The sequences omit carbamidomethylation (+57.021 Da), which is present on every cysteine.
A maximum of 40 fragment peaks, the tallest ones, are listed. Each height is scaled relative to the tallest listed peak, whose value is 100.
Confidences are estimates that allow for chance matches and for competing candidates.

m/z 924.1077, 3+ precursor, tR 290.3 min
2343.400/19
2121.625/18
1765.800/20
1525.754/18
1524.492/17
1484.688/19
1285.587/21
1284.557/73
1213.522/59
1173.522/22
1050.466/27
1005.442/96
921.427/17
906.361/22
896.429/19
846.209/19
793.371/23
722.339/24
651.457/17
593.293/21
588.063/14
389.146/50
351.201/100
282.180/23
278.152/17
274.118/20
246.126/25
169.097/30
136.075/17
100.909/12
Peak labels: 278.15 = y2 | 593.29 = y5 | 722.34 = y6 | 793.37 = y7 | 921.43 = y8 | 1050.47 = y9 | 1213.52 = y10 | 1284.56 = y11 | 1484.69 = y13 | 274.12 = b2 | 389.15 = b3 | 906.36 = b8 | 1005.44 = b9 | 1173.52 = b11 | 246.13 = a2 | 169.10 = int. PA | 282.18 = int. PAI | 136.08 = imm(Y)
Best match: CIDLGTDMVPAISLAYEQAESDIMK
Probability: 0.99
Other contenders: none found
Modifications: only the fixed ones; Chemical formula: C118H192N28O42S3; Theoretical neutral mass: 2769.2911 Da; Intensity explained: 67%; Bond coverage: 14 of 24; Neutral mass: 2769.301 Da; Order taken from the database: C1-I2, L4-M8, P10-A11, S13-L14, S21-I23, M24-K25

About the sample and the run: The sample comes from Homo sapiens. The technique used to fragment the peptides was HCD.